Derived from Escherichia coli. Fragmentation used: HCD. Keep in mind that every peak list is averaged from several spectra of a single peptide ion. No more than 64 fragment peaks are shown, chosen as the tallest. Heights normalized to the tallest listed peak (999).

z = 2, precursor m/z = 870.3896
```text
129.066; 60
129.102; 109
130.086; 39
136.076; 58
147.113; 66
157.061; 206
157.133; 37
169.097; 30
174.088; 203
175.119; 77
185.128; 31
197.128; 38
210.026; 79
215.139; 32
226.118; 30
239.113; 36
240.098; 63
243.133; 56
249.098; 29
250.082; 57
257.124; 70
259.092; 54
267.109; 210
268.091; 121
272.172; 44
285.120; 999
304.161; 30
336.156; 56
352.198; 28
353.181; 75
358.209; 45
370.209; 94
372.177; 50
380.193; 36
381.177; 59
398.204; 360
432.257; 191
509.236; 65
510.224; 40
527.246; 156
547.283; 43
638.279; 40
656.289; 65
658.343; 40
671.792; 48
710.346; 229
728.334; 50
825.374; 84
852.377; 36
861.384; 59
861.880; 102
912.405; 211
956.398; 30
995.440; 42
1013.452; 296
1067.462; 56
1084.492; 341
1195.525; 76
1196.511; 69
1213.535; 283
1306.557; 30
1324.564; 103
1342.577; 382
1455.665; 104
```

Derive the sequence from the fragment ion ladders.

A precursor at m/z 870.3896 with charge 2+ means a neutral mass of 1738.765 Da.

y series, C-terminal residue first, counted from water plus a proton (19.018):
y1 147.113: +128.095 = K
y3 432.257: +285.144 = a mass that would fit E + R, or V + W
y4 547.283: +115.026 = D
y5 710.346: +163.063 = Y
y6 825.374: +115.028 = D
y7 912.405: +87.031 = S
y8 1013.452: +101.047 = T
y9 1084.492: +71.040 = A
y10 1213.535: +129.043 = E
y11 1342.577: +129.042 = E
y12 1455.665: +113.088 = L/I
Gap from the last y ion to MH+: 284.11 = a mass that would fit H + M(+15.99)

b series (read from the N-terminus; start 1.007, a proton):
b1 157.061: +156.054 = Q with the terminal +27.99
b2 285.120: +128.059 = Q
b3 398.204: +113.084 = L/I
b4 527.246: +129.042 = E
b5 656.289: +129.043 = E

These singly charged ions give only part of the sequence: [Formyl]-QQLEEATSDYD[285.144]K. Each L may be isoleucine.

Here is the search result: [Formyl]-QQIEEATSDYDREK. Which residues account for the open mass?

RE accounts for the 285.144 gap (calc. 285.144).
Calculated mass 1738.765 Da; observed 1738.765 Da.

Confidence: high
Peak annotations: 147.113 is y_1; 432.257 is y_3; 547.283 is y_4; 710.346 is y_5; 825.374 is y_6; 912.405 is y_7; 1013.452 is y_8; 1084.492 is y_9; 1213.535 is y_10; 1342.577 is y_11; 671.792 is y_11(2+); 1455.665 is y_12; 728.334 is y_12(2+); 157.061 is b_1; 285.120 is b_2; 398.204 is b_3; 527.246 is b_4; 656.289 is b_5; 129.102 is y_1-18; 130.086 is y_1-17; 995.440 is y_8-18; 1067.462 is y_9-17; 1195.525 is y_10-18; 1196.511 is y_10-17; 1324.564 is y_11-18; 267.109 is b_2-18; 268.091 is b_2-17; 380.193 is b_3-18; 381.177 is b_3-17; 509.236 is b_4-18; 510.224 is b_4-17; 638.279 is b_5-18; 129.066 is a_1; 257.124 is a_2; 370.209 is a_3; 861.384 is p-18(2+); 861.880 is p-17(2+); 215.139 is int IE-28; 243.133 is int IE; 259.092 is int EE; 372.177 is int IEE; 136.076 is immonium Y